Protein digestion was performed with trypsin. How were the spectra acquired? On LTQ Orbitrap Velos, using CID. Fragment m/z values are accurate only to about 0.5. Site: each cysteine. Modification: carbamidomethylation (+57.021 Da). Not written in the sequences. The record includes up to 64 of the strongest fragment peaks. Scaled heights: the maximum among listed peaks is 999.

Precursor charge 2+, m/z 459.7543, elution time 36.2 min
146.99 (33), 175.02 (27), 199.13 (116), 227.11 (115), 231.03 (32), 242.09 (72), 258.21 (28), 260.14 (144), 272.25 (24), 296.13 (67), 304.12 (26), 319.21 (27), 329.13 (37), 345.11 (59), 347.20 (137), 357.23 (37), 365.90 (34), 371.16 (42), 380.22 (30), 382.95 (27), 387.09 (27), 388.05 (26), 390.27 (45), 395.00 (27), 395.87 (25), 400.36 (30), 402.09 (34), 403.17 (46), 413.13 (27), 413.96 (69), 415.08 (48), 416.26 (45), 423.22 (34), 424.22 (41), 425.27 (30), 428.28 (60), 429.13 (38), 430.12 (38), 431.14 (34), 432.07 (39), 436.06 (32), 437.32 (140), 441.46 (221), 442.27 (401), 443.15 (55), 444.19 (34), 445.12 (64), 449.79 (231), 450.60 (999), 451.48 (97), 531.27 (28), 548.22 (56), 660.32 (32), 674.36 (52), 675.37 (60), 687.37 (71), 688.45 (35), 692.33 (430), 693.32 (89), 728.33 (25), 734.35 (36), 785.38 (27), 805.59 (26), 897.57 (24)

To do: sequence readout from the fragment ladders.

For the precursor at m/z 459.7543 in charge state 2+, the neutral mass is 917.494 Da.

For the y series, read from the C-terminus and start from water plus a proton (19.018):
y ion 319.21: +300.19 = a gap, perhaps H + Y, or N + W
y ion 390.27: +71.06 = A
y ion 548.22: +157.95 = a gap, perhaps A + S, or G + T
y ion 692.33: +144.11 = a gap, perhaps G + S
Beyond the last y ion, up to the whole peptide (MH+): 226.17 = a gap, perhaps E + P, or L/I + L/I

b series, reading in from the N-terminus, initial value a proton (1.007):
b2 227.11: +226.10 = a gap, perhaps E + P, or L/I + L/I
b4 371.16: +144.05 = a gap, perhaps G + S
b5 428.28: +57.12 = G
b ion 687.37: +259.09 = a gap, perhaps C(+57.02) + V, or K/Q + M
Subtracting water and the last b ion from MH+: 213.12 = a gap, perhaps G + R, or N + V

Joining the ladders at b 428.28 and y 390.27: 100.96 = T
Joining the ladders at b 687.37 and y 319.21: 87.07 = S

So far the sequence reads [gap 226.10][gap 144.05]GTAS[gap 213.12], with masses in place of the unread parts.

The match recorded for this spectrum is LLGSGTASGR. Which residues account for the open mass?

226.10 = LL (calculated 226.168)
144.05 = GS (calculated 144.053)
213.12 = GR (calculated 213.123)
Total: 917.493 Da calculated, 917.494 Da from the precursor.

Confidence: very strong
Explained peaks: 319.21 (y3) | 390.27 (y4) | 548.22 (y6) | 692.33 (y8) | 227.11 (b2) | 371.16 (b4) | 428.28 (b5) | 687.37 (b8) | 531.27 (y6-NH3) | 674.36 (y8-H2O) | 199.13 (a2) | 450.60 (p-H2O++) | 688.45 (b8 iso1) | 693.32 (y8 iso1)